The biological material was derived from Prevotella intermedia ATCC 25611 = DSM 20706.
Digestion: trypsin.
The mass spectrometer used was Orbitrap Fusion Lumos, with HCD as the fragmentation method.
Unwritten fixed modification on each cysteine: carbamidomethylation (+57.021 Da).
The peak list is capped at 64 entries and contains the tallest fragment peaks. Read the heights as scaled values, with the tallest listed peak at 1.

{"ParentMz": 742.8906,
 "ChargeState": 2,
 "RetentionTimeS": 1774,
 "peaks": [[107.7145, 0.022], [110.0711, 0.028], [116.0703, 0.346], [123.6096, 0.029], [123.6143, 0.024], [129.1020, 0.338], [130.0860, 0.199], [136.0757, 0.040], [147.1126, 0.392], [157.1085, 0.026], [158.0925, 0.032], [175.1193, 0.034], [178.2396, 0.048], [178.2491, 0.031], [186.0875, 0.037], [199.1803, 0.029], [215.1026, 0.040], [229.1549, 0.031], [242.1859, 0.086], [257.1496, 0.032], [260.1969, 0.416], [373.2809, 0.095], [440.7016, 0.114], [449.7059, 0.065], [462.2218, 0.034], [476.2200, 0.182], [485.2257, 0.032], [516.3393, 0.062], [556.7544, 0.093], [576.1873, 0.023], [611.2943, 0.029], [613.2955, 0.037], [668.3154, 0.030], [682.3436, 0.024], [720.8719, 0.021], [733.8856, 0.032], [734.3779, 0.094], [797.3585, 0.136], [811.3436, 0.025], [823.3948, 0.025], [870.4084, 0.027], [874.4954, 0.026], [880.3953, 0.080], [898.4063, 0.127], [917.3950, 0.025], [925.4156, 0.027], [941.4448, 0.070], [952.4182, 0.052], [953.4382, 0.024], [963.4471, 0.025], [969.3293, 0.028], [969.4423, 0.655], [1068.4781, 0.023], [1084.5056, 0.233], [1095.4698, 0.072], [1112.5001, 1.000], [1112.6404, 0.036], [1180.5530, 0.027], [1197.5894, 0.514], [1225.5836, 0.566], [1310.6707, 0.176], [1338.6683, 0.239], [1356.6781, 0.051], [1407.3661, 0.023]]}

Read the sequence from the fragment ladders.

Precursor m/z 742.8906, charge 2+, neutral mass 1483.767 Da.

The y ions, taken from the C-terminus, build up from water plus a proton (19.018):
y1 147.1126: +128.0948 = K
y2 260.1969: +113.0843 = L/I
y3 373.2809: +113.0840 = L/I
y4 516.3393: +143.0584 = E(+14.02)
y? 874.4954: +358.1561 = an open gap
Remaining mass between the last y ion and MH+: 610.28 = an open gap

b series, read from the N-terminus, beginning at a proton (1.007):
b? 611.2943: +610.2870 = an open gap
b? 668.3154: +57.0211 = G
b? 797.3585: +129.0431 = E
b? 898.4063: +101.0478 = T
b? 969.4423: +71.0360 = A
b? 1112.5001: +143.0578 = E(+14.02)
b? 1225.5836: +113.0835 = L/I
b? 1338.6683: +113.0847 = L/I
The gap from the last b ion to the whole peptide (MH+, less water) is 128.10, which corresponds to K

Result: {610.2870}GETAE(me)LLK, incomplete where a mass is shown. Each L may be isoleucine.

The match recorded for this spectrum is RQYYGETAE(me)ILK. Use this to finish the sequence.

- RQYY: calculated 610.286, observed 610.2870
The whole peptide comes to 1483.767 Da, against 1483.767 measured.

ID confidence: 90%
Assignments: 1112.5001 is b9+, 969.4423 is b8+, 1225.5836 is b10+, 1197.5894 is a10+, 260.1969 is y2+, 147.1126 is y1+, 129.1020 is y1-H2O+, 1338.6683 is b11+, 1084.5056 is a9+, 130.0860 is y1-NH3+, 476.2200 is b8-H2O++, 1310.6707 is y11-H2O+, 797.3585 is b6+, 898.4063 is b7+, 440.7016 is b7-H2O++, 373.2809 is y3+, 734.3779 is parent-NH3++, 556.7544 is b9++, 242.1859 is y2-H2O+, 880.3953 is b7-H2O+, 1095.4698 is b9-NH3+, 941.4448 is a8+, 449.7059 is b7++, 516.3393 is y4+, 952.4182 is b8-NH3+, 215.1026 is internal AE(me), 136.0757 is immonium Y, 613.2955 is b10++, 257.1496 is internal E(me)I, 485.2257 is b8++, 733.8856 is parent-H2O++, 229.1549 is internal E(me)I-CO, 668.3154 is b5+, 611.2943 is b4+, 870.4084 is a7+, 874.4954 is y8+